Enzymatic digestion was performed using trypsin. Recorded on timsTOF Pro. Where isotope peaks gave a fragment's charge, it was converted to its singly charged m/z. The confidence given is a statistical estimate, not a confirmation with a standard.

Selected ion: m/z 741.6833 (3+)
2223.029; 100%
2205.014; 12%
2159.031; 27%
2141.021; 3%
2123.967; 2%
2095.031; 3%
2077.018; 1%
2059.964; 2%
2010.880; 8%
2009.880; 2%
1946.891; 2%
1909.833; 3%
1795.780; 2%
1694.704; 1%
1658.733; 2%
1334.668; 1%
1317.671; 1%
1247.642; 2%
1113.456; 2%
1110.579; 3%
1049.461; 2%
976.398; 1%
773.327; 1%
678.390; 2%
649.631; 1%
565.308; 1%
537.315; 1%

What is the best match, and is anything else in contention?
  VLTNHIHTGHHSSM[Oxidation]FWM[Oxidation]R - 99%

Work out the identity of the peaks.
537.315 = a5, 565.308 = b5, 678.390 = b6, 773.327 = y12^2, 976.398 = y7, 1049.461 = y8-CH4SO, 1110.579 = b10, 1113.456 = y8, 1247.642 = b11, 1334.668 = b12, 1658.733 = y13, 1795.780 = y14, 1909.833 = y15, 1946.891 = y16-CH4SO, 2010.880 = y16, 2059.964 = y17-CH4SO, 2123.967 = y17, 2223.029 = prec

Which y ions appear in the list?
y7, y8, y12, y13, y14, y15, y16 and y17.